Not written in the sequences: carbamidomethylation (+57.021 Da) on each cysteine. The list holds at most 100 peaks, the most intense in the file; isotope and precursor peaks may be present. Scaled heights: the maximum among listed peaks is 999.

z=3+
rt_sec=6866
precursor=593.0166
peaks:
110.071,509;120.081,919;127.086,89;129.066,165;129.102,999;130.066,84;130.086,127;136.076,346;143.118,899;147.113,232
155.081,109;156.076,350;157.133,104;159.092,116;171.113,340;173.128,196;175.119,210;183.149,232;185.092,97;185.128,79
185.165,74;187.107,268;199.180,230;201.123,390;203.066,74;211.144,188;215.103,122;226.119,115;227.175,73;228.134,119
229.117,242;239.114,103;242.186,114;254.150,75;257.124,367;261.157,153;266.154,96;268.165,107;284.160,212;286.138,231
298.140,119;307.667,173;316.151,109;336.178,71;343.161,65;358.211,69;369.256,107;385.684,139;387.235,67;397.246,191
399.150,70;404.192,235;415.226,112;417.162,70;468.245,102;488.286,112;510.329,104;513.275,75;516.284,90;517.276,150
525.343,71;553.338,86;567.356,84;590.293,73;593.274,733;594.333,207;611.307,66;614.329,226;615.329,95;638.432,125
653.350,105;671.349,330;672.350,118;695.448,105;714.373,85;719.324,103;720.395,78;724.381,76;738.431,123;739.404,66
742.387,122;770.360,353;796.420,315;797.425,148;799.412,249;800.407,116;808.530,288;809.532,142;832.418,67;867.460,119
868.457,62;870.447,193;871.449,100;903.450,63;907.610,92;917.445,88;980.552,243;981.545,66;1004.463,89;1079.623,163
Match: LKPSVIIGVAGAGPLFTH
Confidence: 0.99
Also possible: none
Theoretical neutral mass: 1776.0298 Da
Precursor mass error: -1.0 ppm
Share of listed intensity explained: 34%
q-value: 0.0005
Protein match: NAD-dependent malic enzyme, mitochondrial (Me2, Q99KE1)
Residues: 384-401
Taxon: Mus musculus
Peptide ends: one end was not made by the enzyme
Assignments:
- 110.07: immonium H
- 120.08: immonium F
- 129.07: y(2)++
- 156.08: y(1)
- 226.12: int(AGP)
- 228.13: int(GVA)
- 239.11: y(2)-H2O
- 242.19: b(2)
- 257.12: y(2)
- 268.17: int(GPL)
- 284.16: int(PSV)
- 307.67: y(5)++
- 336.18: y(6)++
- 358.21: int(PLF)
- 397.25: int(PSVI)
- 404.19: y(3)
- 510.33: int(PSVII)
- 517.28: y(4)
- 525.34: b(5)
- 614.33: y(5)
- 615.33: y(5) isotope
- 671.35: y(6)
- 672.35: y(6) isotope
- 724.38: y(7)-H2O
- 742.39: y(7)
- 799.41: y(8)
- 808.53: b(8)
- 809.53: b(8) isotope
- 870.45: y(9)
- 871.45: y(9) isotope

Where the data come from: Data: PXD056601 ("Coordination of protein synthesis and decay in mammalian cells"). Sample origin: Mus musculus. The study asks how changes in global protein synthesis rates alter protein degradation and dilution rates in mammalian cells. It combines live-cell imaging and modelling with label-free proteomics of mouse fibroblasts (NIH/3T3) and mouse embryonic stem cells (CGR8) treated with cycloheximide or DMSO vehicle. The proteins underwent trypsin digestion. Acquired on Orbitrap Exploris 480 with HCD.